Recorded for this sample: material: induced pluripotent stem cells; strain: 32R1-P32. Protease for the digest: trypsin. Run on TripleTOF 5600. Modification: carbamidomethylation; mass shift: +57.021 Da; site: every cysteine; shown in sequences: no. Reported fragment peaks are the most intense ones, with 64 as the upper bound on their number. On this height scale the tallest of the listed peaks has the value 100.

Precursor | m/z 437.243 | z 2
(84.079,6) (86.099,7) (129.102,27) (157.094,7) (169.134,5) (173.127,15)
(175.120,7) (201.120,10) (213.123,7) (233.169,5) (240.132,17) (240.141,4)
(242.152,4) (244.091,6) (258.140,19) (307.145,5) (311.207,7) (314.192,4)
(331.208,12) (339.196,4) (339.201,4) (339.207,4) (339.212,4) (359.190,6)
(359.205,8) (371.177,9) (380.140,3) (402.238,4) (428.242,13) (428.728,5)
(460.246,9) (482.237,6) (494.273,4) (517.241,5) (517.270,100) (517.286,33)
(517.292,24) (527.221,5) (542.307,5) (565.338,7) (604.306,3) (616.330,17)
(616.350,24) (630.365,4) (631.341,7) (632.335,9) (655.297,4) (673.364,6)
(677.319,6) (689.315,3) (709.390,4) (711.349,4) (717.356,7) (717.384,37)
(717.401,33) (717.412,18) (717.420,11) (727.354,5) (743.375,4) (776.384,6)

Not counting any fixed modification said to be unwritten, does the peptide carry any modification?
No modifications to list.

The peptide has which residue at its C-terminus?
Arginine, R.

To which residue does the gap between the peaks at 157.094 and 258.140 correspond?
Here the gap is 101.046, a match for threonine (T) with its residue mass of 101.048.

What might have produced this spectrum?
* GVTVGEGVR (secure)

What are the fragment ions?
175.120: y(1) +R
331.208: y(3) +GV
460.246: y(4) +E
517.270: y(5) +G
616.350: y(6) +V
717.384: y(7) +T
359.205: y(7)^2
157.094: b(2) +GV
258.140: b(3) +T
240.132: b(3)-18
339.201: b(4)-18
129.102: a(2)
428.242: parent-18^2
428.728: parent-17^2
173.127: int VT-28
201.120: int VT
244.091: int GEG